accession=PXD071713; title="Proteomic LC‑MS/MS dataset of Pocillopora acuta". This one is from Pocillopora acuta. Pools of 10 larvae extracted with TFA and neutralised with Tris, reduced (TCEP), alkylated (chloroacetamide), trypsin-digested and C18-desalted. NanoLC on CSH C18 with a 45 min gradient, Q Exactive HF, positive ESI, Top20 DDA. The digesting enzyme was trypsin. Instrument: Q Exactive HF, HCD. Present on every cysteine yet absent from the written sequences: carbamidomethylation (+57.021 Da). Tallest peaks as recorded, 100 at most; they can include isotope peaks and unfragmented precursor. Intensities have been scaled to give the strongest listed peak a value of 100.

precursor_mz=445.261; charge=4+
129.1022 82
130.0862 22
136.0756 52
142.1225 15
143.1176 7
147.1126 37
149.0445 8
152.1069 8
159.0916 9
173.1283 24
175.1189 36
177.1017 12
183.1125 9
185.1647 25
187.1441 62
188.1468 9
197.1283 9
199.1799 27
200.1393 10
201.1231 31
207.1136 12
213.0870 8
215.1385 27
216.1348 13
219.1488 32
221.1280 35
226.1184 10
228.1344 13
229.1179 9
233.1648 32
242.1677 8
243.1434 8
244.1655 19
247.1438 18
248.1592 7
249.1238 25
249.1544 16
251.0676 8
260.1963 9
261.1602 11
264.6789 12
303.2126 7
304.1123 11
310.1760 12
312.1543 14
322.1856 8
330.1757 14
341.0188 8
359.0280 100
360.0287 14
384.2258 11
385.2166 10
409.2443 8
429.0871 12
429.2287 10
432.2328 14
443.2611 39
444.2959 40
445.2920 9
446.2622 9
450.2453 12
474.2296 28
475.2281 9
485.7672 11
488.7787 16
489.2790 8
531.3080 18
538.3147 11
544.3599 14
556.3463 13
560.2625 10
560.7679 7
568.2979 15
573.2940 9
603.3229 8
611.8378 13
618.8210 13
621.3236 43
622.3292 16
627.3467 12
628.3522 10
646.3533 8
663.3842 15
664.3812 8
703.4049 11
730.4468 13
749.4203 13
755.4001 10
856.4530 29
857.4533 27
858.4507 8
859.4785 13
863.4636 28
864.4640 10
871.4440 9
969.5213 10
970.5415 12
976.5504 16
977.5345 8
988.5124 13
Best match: SKNILFVINKPDVYK
Assignment confidence: 99%
Matched intensity: 30% | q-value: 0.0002 | Measured neutral mass: 1777.015 Da | Stretches of unproven order: S1-K2, P11-D12
Identified fragments: 129.1022 is y1-H2O | 130.0862 is y1-NH3 | 136.0756 is immonium Y | 147.1126 is y1 | 216.1348 is b2 | 310.1760 is y2 | 312.1543 is PDV internal | 330.1757 is b3 | 409.2443 is y3 | 432.2328 is y7^2+ | 443.2611 is b4 | 488.7787 is y8^2+ | 489.2790 is y8^2+ isotope | 538.3147 is y9^2+ | 556.3463 is b5 | 603.3229 is y5-H2O | 611.8378 is y10^2+ | 621.3236 is y5 | 622.3292 is y5 isotope | 703.4049 is b6 | 749.4203 is y6 | 863.4636 is y7 | 864.4640 is y7 isotope | 976.5504 is y8